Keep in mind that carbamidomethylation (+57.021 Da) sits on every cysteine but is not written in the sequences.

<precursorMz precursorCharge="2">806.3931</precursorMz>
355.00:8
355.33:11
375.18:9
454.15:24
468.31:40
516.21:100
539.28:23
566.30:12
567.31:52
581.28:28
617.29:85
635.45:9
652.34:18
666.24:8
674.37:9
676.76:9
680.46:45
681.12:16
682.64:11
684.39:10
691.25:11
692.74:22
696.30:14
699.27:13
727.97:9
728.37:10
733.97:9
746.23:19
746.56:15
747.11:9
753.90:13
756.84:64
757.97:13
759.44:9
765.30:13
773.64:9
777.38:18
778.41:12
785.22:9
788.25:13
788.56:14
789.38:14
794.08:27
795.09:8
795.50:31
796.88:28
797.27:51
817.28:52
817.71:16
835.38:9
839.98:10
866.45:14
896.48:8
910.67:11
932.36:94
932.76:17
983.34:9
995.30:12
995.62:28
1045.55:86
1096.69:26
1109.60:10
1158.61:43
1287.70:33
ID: VPQELIDAETPEDR
How sure: almost certain
PTMs: none
Molecular formula: C68H110N18O27
Matched intensity: 62%
Bonds covered: 9 of 13
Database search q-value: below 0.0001
Protein match: C2 domain-containing protein (AB1Y20_010503, A0AB34IRB0)
Measured neutral mass: 1610.772 Da
Marked peaks:
* 454.15 = b4
* 516.21 = y4
* 539.28 = a5
* 567.31 = b5
* 617.29 = y5
* 652.34 = a6
* 680.46 = b6
* 728.37 = y6-H2O
* 746.23 = y6
* 756.84 = y13 2+
* 777.38 = b7-H2O
* 795.50 = b7
* 797.27 = precursor-H2O 2+
* 817.28 = y7
* 866.45 = b8
* 932.36 = y8
* 995.62 = b9
* 1045.55 = y9
* 1096.69 = b10
* 1158.61 = y10
* 1287.70 = y11

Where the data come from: The sample originates from Prymnesium parvum. Conditions of this sample: strain: 12B1; material: lyophilized cell pellet; extract: tryptic peptides (urea/SDS lysate). For digestion, trypsin was used. Instrument = Orbitrap Fusion; fragmentation = CID. Fragments were measured at unit resolution, so match them within 0.5 m/z.